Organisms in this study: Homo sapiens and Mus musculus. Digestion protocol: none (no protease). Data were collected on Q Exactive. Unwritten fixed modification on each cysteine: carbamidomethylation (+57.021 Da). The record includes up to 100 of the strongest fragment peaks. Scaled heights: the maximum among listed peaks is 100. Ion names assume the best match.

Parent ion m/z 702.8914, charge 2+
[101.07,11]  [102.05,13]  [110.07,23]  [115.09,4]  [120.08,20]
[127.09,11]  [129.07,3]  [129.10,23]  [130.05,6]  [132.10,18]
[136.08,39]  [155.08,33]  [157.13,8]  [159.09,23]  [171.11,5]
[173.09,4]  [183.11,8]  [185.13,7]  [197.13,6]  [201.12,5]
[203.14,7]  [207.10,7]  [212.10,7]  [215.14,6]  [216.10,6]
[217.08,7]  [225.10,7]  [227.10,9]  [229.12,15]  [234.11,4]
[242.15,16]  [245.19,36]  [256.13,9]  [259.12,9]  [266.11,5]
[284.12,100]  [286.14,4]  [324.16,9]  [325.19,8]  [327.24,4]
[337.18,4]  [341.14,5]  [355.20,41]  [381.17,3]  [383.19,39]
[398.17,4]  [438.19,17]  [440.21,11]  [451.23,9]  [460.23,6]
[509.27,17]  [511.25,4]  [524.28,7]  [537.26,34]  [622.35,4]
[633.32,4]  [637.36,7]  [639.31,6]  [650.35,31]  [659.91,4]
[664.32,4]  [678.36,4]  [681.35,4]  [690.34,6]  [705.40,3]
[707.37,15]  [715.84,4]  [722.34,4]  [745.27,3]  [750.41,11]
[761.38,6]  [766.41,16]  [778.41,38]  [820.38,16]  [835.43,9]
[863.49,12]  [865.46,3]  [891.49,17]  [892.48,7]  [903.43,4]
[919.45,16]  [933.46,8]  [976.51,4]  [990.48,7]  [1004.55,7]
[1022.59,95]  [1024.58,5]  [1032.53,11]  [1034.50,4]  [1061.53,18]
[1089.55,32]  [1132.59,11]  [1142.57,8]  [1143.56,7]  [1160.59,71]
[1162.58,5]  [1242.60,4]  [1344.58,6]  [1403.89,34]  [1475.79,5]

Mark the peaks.
132.10 [y1]; 245.19 [y2]; 1022.59 [y10]; 155.08 [b2]; 284.12 [b3]; 383.19 [b4]; 820.38 [b8]; 919.45 [b9]; 1032.53 [b10]; 1089.55 [b11]; 1160.59 [b12]; 266.11 [b3-H2O]; 1142.57 [b12-H2O]; 1143.56 [b12-NH3]; 127.09 [a2]; 256.13 [a3]; 355.20 [a4]; 1132.59 [a12]; 242.15 [LGA internal]; 324.16 [PPE internal]; 341.14 [PEN internal]; 438.19 [PPEN internal]; 440.21 [PENV internal]; 537.26 [PPENV internal]; 650.35 [PPENVL internal]; 102.05 [immonium E]

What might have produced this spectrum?
GPEVPPENVLGALL
Assignment confidence: 99%

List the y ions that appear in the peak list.
y1, y2 and y10.

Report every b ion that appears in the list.
b2, b3, b4, b8, b9, b10, b11 and b12.